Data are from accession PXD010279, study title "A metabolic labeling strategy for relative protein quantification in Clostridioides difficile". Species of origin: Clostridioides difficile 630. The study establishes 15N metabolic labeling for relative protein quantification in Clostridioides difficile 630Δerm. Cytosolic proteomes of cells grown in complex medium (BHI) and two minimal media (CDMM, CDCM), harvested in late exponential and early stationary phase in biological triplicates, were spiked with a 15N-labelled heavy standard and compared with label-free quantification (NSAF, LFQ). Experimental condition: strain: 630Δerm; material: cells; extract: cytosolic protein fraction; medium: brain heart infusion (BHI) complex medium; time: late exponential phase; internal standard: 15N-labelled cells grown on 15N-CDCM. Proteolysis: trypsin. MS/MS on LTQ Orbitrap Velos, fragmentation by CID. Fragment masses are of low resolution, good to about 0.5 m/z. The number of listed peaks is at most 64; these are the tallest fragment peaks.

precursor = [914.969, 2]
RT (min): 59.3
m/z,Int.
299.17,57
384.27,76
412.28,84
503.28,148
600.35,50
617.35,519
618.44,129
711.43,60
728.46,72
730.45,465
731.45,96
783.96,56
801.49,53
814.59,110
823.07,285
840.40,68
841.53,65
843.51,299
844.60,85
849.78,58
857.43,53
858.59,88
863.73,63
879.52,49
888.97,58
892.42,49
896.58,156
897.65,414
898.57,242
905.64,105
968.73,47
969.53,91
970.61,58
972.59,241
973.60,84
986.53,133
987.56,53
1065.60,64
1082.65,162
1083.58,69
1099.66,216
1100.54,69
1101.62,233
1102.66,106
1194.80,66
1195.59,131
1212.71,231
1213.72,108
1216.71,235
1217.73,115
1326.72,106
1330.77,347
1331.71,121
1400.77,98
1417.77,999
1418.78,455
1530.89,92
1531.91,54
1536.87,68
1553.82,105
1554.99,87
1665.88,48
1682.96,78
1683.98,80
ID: IANISNDEELLNNIEK
ID confidence: 0.50
Other candidates: IANISNDEEILNNIEK (prob. 0.50)
Labelled peaks (best match): 299.17 b3, 384.27 a4, 412.28 b4, 503.28 y4, 600.35 y5-17, 617.35 y5, 618.44 y5 M+1, 711.43 b7-17, 728.46 b7, 730.45 y6, 731.45 y6 M+1, 823.07 y14^2, 840.40 b8-17, 843.51 y7, 844.60 y7 M+1, 857.43 b8, 858.59 y15^2, 969.53 b9-17, 970.61 b9-17 M+1, 972.59 y8, 973.60 y8 M+1, 986.53 b9, 987.56 b9 M+1, 1082.65 b10-17, 1099.66 b10, 1100.54 b10 M+1, 1101.62 y9, 1102.66 y9 M+1, 1194.80 b11-18, 1195.59 b11-17, 1212.71 b11, 1213.72 b11 M+1, 1216.71 y10, 1217.73 y10 M+1, 1326.72 b12, 1330.77 y11, 1331.71 y11 M+1, 1400.77 y12-17, 1417.77 y12, 1418.78 y12 M+1, 1530.89 y13, 1531.91 y13 M+1, 1536.87 b14-17, 1553.82 b14, 1554.99 b14 M+1, 1665.88 b15-17, 1682.96 b15, 1683.98 b15 M+1